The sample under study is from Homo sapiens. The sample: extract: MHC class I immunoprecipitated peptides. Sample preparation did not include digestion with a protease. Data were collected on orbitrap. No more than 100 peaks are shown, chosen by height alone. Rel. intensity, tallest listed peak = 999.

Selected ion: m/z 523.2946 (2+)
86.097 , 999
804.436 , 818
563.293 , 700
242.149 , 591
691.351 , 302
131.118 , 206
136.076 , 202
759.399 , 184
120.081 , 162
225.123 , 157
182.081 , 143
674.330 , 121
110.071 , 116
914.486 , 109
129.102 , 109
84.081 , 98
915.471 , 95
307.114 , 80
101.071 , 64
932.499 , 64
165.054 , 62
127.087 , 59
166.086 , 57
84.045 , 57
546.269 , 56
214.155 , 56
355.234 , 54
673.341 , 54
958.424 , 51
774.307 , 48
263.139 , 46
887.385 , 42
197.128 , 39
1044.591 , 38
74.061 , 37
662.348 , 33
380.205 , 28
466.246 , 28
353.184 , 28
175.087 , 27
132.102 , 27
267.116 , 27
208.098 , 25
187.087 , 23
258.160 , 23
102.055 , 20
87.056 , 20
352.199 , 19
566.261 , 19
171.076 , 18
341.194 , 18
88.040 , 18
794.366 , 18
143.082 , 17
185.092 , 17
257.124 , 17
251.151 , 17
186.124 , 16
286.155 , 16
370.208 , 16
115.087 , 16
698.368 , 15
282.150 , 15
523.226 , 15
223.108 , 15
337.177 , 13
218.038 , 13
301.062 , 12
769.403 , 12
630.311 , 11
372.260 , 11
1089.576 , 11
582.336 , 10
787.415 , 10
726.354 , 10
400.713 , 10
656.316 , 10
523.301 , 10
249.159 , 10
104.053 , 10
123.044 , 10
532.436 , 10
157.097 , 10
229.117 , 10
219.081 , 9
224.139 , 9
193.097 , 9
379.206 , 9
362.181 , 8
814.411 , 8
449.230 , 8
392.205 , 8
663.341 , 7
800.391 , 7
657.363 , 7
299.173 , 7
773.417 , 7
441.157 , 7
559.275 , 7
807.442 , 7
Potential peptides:
- IQIQPSRGF	very high, 99%
PTMs: none; Calculated monoisotopic mass: 1044.5716 Da; Precursor mass error: +2.9 ppm; Explained intensity: 67%; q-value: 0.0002; Source protein: E3 ubiquitin-protein ligase TRIM62 (TRIM62, Q9BVG3); Residues: 378-386; Species: Homo sapiens; Order taken from the database: none
Labelled peaks: 84.045 is imm Q-NH3 | 86.097 is imm L/I | 101.071 is imm Q | 120.081 is imm F | 157.097 is int(PS-CO) | 166.086 is y1 | 185.092 is int(PS) | 214.155 is a2 | 223.108 is y2 | 224.139 is b2-H2O | 225.123 is b2-NH3 | 242.149 is b2 | 282.150 is y5²⁺ | 337.177 is y6-H2O²⁺ | 341.194 is int(PSR) | 355.234 is b3 | 362.181 is y3-NH3 | 370.208 is int(QIQ) | 379.206 is y3 | 466.246 is y4 | 546.269 is y5-NH3 | 563.293 is y5 | 673.341 is y6-H2O | 674.330 is y6-NH3 | 691.351 is y6 | 787.415 is y7-NH3 | 804.436 is y7 | 914.486 is y8-H2O | 915.471 is y8-NH3 | 932.499 is y8